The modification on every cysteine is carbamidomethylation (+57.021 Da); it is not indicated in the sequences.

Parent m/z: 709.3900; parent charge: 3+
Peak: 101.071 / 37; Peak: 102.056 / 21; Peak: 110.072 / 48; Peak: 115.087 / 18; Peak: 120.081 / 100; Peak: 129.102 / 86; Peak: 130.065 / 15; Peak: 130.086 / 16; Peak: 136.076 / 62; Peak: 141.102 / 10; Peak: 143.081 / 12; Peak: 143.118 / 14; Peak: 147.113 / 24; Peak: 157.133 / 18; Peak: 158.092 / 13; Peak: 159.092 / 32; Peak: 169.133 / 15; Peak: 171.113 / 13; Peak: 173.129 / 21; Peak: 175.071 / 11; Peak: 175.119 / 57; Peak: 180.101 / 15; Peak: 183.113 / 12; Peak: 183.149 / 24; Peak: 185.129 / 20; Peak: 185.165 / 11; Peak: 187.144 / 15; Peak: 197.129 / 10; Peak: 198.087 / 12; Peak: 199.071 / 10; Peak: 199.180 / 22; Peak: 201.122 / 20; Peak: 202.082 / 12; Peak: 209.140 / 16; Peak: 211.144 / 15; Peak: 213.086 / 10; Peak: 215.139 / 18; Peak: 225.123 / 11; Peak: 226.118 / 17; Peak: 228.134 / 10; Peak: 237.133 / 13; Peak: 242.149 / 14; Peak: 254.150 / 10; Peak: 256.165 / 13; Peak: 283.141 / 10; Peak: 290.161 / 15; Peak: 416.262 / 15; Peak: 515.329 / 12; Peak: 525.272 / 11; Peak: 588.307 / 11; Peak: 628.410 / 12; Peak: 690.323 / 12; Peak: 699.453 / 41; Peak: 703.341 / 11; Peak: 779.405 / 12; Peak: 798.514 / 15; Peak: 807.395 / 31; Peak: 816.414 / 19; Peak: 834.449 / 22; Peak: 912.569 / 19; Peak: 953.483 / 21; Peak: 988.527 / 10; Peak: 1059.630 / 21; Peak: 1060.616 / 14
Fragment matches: y1 (175.12), y3 (416.26), y4 (515.33), y5 (628.41), y6 (699.45), y7 (798.51), y8 (912.57), y9 (1059.63), b2 (237.13), b8 (807.40), y1-17 (158.09), b3-18 (290.16), b7-18 (690.32), a2 (209.14), a8 (779.41), imm Q (101.07), imm H (110.07), imm F (120.08)
Proposed peptide: HVAPSDTVLM[+15.9949]FNVALVLQR
Conf.: very likely, 90%
Modifications: oxidation on M10
Chemical formula: C95H156N26O27S
Precursor error: +6.0 ppm
Bonds covered: 10 of 18
Protein match: RNA polymerase-associated protein CTR9 homolog (CTR9, Q6PD62)
Location: 745-763
Organism: Homo sapiens
Stretches of unproven order: H1-V2, A3-V8, L9-M10, L17-Q18

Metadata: Sample origin: Homo sapiens. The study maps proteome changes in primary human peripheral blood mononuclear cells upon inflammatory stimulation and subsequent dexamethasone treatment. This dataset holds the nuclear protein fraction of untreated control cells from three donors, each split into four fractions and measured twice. Recorded for this sample: material: peripheral blood mononuclear cells; treatment: untreated control; extract: nuclear proteins; method: Q Exactive LC-MS/MS. Digestion was done with trypsin. Fragmentation used: HCD.